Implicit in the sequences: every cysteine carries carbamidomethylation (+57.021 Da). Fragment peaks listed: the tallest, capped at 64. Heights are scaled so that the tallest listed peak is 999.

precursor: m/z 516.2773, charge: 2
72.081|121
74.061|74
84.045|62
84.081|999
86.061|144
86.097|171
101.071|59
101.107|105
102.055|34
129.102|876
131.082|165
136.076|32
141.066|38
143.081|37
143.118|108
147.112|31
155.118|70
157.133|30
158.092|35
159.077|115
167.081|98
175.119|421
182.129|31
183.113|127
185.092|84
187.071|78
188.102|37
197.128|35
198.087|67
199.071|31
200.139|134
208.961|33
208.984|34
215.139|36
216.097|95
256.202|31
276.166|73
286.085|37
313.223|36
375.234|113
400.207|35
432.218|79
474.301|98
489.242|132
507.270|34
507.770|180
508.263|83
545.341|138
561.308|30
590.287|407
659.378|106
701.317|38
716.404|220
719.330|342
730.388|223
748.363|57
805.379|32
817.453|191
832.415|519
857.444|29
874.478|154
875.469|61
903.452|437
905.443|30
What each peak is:
  175.119 y1
  432.218 y4
  489.242 y5
  590.287 y6
  719.330 y7
  832.415 y8
  903.452 y9
  200.139 b2
  313.223 b3
  158.092 y1-NH3
  701.317 y7-H2O
  182.129 b2-H2O
  183.113 b2-NH3
  101.107 a1
  507.270 prec-H2O(2+)
  74.061 T immonium
  84.045 E-H2O immonium
  84.081 K-NH3 immonium
  86.097 L/I immonium
  102.055 E immonium
Interpretation: KALETGAADR (secure)
Modifications: none; Molecular formula: C42H74N14O16; Backbone bonds with an ion: 7 of 9; Protein's organism: Amycolatopsis mediterranei; Neutral mass: 1030.540 Da; Residues the ladder does not order: A7-D9

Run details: Origin (species): Amycolatopsis mediterranei S699. Cells lysed in SDS/DTT buffer with heat-freeze cycles and bead beating, acetone/TCA precipitation, trypsin digestion (in-solution or in-gel), nanoLC C18 reversed-phase with data-dependent MS/MS on an Orbitrap. Digestion: trypsin. Measurements were performed with Q Exactive as the instrument.